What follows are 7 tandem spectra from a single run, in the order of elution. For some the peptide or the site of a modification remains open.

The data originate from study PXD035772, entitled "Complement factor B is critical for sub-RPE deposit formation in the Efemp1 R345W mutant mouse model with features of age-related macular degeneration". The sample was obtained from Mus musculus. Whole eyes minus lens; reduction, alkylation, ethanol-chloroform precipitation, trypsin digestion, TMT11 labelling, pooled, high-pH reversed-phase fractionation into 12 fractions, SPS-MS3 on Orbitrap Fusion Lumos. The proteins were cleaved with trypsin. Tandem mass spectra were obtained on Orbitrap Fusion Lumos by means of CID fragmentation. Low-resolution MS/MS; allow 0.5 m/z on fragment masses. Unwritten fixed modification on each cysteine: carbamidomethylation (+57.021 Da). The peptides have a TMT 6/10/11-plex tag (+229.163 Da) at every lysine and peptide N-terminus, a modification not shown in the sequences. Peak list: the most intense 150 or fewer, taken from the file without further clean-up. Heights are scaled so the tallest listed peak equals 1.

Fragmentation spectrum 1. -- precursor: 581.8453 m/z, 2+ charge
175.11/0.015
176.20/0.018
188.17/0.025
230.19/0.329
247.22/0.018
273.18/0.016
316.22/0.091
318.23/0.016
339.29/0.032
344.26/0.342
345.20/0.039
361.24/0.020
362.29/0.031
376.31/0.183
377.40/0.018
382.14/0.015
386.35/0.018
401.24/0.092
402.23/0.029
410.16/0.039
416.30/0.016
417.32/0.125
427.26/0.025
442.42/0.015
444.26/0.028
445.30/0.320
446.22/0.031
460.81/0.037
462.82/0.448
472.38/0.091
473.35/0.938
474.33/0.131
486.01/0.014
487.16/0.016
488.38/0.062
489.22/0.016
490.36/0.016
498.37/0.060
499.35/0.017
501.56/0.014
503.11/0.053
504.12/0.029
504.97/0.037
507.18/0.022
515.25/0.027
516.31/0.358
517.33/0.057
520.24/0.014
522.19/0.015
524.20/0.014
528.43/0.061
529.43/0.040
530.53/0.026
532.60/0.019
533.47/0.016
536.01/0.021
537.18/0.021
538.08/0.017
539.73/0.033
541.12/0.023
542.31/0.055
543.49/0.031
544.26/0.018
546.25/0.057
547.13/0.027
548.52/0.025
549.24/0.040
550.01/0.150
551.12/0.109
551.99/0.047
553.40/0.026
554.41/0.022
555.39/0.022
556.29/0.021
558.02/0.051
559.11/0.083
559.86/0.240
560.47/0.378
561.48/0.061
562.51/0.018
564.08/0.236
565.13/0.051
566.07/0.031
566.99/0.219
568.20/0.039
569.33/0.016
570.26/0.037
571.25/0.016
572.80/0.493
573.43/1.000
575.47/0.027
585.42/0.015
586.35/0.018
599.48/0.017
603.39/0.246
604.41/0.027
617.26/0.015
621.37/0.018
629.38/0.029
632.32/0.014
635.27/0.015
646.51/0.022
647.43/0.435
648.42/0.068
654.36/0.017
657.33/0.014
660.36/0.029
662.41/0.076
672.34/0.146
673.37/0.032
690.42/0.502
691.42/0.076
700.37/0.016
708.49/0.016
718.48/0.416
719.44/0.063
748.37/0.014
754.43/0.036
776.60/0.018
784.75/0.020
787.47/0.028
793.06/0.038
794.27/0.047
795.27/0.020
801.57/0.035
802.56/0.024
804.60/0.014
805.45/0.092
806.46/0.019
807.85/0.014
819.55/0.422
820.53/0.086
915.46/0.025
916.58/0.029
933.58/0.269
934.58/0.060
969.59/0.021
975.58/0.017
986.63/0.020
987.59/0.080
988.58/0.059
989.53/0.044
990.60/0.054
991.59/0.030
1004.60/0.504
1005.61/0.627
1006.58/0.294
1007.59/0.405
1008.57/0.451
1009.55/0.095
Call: NTASSPK 0.99
Annotation: 316.22 a1, 344.26 b1, 376.31 y1, 377.40 y1 isotope, 401.24 y6-H2O²⁺, 417.32 a2, 427.26 b2-H2O, 445.30 b2, 446.22 b2 isotope, 473.35 y2, 474.33 y2 isotope, 488.38 a3, 498.37 b3-H2O, 516.31 b3, 517.33 b3 isotope, 560.47 y3, 561.48 y3 isotope, 572.80 prec-H2O²⁺, 603.39 b4, 604.41 b4 isotope, 629.38 y4-H2O, 647.43 y4, 648.42 y4 isotope, 672.34 b5-H2O, 690.42 b5, 691.42 b5 isotope, 718.48 y5, 719.44 y5 isotope, 787.47 b6, 801.57 y6-H2O, 819.55 y6, 820.53 y6 isotope

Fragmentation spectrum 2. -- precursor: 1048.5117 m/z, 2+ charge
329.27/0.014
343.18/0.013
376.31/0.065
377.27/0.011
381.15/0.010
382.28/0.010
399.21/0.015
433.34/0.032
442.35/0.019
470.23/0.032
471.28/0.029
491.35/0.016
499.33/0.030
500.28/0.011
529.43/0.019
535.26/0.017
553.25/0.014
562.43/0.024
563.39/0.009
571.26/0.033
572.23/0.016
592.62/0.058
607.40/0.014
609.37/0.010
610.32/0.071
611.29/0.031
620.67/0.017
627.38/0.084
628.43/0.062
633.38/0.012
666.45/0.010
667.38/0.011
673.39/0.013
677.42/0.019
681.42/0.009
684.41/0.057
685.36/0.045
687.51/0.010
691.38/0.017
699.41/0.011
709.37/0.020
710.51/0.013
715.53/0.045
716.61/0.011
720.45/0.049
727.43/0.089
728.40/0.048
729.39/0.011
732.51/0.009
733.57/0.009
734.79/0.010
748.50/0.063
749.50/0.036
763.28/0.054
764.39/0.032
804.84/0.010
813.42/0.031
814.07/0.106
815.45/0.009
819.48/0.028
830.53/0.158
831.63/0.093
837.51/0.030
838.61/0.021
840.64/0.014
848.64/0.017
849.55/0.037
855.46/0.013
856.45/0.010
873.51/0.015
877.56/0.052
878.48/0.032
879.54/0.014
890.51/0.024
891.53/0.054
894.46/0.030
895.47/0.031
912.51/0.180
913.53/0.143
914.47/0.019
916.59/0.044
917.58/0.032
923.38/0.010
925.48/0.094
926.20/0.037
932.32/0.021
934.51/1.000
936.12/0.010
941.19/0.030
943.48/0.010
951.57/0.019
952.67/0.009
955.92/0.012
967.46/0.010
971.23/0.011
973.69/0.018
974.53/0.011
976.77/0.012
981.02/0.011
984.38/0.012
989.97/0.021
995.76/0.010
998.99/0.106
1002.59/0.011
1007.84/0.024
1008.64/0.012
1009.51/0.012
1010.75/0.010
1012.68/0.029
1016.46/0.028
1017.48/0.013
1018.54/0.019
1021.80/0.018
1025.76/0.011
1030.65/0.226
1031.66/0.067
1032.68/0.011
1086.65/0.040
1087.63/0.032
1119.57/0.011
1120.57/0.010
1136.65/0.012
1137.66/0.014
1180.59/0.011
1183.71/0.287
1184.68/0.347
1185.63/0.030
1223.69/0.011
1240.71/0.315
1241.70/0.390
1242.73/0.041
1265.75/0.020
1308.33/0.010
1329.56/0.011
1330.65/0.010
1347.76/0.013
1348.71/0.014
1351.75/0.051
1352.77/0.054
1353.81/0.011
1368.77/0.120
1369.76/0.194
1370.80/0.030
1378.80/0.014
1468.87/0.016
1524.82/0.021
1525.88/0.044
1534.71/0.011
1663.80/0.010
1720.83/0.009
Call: no confident match

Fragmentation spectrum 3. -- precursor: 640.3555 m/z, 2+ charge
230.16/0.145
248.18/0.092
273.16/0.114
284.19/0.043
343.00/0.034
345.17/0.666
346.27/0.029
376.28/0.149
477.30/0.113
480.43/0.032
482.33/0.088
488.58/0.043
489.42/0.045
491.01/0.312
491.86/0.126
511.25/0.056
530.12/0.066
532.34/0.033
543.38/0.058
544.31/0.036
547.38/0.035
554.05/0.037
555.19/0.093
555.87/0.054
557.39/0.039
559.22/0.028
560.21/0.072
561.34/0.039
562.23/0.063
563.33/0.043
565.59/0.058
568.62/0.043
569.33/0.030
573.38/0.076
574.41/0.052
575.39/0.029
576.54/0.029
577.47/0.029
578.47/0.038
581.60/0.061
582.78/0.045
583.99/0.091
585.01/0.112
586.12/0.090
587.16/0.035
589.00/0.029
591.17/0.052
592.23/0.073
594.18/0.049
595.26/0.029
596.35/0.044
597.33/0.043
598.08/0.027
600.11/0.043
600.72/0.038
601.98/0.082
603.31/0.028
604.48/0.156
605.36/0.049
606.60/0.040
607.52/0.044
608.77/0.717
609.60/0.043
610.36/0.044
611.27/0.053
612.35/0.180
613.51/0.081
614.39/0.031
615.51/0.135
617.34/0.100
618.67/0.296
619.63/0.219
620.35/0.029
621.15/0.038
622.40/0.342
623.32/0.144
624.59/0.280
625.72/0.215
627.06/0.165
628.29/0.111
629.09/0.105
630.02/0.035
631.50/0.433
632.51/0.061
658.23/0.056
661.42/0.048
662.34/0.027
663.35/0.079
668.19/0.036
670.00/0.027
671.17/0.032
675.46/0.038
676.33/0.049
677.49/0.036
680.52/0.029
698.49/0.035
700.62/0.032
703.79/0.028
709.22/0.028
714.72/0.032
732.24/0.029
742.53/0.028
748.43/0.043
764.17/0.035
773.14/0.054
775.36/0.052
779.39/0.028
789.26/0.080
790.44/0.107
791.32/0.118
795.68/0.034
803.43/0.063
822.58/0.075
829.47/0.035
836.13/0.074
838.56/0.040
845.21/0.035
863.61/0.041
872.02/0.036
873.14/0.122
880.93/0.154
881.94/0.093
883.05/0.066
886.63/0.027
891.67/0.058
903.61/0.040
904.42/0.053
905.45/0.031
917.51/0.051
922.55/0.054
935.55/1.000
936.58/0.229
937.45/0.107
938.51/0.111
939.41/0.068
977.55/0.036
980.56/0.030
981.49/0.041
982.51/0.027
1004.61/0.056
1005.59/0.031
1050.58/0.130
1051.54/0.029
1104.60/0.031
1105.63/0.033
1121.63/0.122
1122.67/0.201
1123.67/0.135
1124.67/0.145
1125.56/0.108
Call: NM[Oxidation]INADK 0.80
Annotation: 376.28 y1, 491.01 b2 or y2, 604.48 b3, 605.36 b3 isotope, 631.50 prec-H2O²⁺, 789.26 b5 or y5, 904.42 b6, 905.45 b6 isotope

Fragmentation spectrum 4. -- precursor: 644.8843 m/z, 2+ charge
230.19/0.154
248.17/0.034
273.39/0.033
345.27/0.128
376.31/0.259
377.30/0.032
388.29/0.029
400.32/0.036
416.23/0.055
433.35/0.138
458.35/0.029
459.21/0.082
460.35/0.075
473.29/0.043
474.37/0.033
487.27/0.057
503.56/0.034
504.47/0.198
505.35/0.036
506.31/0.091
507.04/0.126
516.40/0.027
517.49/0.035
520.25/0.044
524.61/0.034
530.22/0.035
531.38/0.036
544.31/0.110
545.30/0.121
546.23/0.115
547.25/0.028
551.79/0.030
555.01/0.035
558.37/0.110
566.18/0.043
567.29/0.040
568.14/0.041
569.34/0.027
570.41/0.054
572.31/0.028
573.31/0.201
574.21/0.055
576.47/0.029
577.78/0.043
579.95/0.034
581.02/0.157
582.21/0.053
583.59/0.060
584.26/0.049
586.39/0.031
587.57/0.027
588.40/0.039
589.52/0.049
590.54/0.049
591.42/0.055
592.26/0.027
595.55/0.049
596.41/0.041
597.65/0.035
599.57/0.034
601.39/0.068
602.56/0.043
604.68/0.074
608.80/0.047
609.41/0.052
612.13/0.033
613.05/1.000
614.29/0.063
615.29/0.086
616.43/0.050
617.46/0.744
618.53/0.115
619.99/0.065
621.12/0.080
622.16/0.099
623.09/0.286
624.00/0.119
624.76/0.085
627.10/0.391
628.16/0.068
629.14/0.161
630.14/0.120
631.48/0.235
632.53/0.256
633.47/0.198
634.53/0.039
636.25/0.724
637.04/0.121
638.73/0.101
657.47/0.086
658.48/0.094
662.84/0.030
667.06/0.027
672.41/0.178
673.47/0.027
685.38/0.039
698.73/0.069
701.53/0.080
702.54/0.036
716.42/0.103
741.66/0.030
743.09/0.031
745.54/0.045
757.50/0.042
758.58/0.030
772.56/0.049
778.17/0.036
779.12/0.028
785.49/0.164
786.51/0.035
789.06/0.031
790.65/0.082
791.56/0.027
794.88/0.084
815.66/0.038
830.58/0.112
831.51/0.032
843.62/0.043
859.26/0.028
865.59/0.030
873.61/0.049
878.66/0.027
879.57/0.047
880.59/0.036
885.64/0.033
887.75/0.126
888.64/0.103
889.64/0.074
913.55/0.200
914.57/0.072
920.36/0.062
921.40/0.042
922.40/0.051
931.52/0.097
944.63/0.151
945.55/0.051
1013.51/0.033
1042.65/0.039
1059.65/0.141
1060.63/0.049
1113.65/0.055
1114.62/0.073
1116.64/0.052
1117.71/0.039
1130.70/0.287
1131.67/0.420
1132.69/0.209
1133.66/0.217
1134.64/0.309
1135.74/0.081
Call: DNNVLQK 0.75
Annotation: 345.27 b1, 376.31 y1, 377.30 y1 isotope, 459.21 b2, 504.47 y2, 505.35 y2 isotope, 545.30 a3, 573.31 b3, 574.21 b3 isotope, 617.46 y3, 618.53 y3 isotope, 636.25 prec-H2O²⁺, 672.41 b4, 673.47 b4 isotope, 716.42 y4, 785.49 b5, 786.51 b5 isotope, 830.58 y5, 831.51 y5 isotope, 913.55 b6, 914.57 b6 isotope, 944.63 y6, 945.55 y6 isotope

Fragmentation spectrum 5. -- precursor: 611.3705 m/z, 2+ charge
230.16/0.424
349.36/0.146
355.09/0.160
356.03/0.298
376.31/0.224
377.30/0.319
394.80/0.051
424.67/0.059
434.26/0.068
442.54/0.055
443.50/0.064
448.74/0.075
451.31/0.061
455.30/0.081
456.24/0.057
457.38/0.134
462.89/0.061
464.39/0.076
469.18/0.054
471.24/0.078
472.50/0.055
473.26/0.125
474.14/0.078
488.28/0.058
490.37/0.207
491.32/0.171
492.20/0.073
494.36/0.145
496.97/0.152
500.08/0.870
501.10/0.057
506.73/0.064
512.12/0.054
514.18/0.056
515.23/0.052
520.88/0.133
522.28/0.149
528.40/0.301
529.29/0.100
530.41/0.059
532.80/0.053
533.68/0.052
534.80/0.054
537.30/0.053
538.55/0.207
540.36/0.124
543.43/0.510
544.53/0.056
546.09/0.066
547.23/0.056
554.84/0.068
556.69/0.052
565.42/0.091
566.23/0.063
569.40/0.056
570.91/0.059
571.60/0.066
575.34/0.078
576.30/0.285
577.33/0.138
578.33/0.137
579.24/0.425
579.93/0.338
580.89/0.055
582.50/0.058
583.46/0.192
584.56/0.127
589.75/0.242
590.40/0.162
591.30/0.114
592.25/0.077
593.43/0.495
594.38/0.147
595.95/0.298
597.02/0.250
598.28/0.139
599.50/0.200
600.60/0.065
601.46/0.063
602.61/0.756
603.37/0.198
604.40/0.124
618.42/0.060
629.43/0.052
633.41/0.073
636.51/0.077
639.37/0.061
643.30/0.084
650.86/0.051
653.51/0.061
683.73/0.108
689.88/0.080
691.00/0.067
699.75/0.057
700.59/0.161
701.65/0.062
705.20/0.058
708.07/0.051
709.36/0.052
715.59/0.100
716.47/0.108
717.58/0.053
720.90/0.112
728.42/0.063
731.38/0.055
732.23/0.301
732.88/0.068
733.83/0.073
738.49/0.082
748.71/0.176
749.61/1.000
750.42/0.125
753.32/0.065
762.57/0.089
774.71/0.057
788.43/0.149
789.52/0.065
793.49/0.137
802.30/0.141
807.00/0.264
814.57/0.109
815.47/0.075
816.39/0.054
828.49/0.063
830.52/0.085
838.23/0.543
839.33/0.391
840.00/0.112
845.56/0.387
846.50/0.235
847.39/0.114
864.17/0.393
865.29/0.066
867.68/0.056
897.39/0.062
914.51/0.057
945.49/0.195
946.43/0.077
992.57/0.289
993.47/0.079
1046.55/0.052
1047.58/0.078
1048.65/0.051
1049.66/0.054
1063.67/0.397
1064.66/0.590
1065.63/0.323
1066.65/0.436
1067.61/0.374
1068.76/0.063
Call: FGGLQNK 0.65
Annotation: 349.36 a1, 376.31 y1, 377.30 b1, 434.26 b2, 473.26 b3-H2O or y2-NH3, 490.37 y2, 602.61 prec-H2O²⁺, 618.42 y3, 788.43 y5, 789.52 y5 isotope, 845.56 y6

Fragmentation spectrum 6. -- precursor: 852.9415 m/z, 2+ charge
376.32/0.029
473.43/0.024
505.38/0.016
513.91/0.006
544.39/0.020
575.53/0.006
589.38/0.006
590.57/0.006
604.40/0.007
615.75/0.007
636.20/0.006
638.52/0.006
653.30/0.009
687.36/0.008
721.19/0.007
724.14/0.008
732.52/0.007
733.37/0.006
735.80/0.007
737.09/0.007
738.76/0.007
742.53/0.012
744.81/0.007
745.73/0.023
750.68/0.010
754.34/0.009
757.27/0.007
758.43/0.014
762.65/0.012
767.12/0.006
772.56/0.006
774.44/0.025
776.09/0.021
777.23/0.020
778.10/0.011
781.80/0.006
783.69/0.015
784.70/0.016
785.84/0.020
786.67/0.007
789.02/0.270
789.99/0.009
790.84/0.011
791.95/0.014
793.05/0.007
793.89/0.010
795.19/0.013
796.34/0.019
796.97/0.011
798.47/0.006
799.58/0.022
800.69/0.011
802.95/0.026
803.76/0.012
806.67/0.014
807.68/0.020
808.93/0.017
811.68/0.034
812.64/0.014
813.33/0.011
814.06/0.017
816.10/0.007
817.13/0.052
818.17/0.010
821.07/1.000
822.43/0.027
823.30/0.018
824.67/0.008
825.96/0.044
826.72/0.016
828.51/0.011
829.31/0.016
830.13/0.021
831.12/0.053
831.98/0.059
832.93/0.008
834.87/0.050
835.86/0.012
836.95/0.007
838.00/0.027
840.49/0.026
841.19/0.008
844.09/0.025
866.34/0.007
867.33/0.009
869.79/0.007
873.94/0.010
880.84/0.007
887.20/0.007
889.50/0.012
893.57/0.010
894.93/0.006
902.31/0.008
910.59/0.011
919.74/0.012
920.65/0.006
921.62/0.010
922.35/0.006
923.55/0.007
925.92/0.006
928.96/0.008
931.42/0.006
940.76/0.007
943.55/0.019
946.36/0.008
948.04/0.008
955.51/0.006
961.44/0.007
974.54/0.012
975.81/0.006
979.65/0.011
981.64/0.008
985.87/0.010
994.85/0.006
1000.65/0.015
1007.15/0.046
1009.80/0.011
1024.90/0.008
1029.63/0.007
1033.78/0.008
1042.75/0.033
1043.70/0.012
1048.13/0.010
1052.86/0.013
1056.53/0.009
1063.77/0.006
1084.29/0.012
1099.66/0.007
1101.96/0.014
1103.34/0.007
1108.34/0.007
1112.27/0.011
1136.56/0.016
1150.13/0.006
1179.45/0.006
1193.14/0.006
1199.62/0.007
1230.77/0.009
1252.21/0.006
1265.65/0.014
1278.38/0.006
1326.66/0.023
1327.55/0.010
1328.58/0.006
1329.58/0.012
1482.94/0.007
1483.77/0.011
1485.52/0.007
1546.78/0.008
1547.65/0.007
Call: M[Oxidation]M[Oxidation]EMFGLVEK 0.50; alternatively M[Oxidation]MEM[Oxidation]FGLVEK 0.20; alternatively MM[Oxidation]EM[Oxidation]FGLVEK 0.15
Same sequence; the site is what is uncertain.
Annotation (top candidate): 376.32 y1, 774.44 y5, 844.09 prec-H2O²⁺

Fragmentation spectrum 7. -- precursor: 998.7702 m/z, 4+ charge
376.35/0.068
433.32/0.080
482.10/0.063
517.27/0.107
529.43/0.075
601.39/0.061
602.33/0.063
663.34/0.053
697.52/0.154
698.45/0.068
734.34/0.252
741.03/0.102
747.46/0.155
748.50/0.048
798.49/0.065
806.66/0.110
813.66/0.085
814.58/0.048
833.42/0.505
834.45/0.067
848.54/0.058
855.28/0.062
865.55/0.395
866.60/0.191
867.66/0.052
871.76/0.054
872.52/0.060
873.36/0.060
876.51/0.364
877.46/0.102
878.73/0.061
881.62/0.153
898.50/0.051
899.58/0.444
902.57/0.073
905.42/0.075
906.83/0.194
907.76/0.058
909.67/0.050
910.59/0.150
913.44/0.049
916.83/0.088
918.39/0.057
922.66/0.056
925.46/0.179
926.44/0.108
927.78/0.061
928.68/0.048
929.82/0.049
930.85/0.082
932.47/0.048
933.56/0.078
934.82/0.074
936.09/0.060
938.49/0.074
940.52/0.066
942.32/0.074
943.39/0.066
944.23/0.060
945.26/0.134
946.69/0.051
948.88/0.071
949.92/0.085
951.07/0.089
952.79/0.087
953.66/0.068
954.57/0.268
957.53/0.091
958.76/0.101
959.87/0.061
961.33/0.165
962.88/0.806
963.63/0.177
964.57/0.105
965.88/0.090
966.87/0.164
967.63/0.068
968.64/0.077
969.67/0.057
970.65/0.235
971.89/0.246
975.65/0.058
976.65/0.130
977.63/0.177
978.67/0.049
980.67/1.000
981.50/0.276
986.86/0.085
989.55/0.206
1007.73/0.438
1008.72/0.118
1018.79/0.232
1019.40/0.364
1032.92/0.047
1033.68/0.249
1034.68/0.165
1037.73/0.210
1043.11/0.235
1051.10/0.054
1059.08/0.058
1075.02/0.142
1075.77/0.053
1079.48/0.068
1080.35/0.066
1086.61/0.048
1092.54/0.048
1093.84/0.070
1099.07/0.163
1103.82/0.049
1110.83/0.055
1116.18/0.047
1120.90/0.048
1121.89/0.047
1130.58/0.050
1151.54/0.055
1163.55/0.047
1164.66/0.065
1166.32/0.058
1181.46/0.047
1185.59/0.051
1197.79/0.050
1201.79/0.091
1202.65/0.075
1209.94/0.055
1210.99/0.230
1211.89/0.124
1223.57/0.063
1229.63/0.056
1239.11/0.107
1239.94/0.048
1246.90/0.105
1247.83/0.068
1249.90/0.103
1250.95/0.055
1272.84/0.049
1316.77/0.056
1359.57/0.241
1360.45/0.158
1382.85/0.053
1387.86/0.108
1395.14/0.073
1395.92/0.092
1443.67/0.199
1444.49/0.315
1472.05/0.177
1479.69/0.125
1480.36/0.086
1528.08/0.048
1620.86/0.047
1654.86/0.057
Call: no reliable match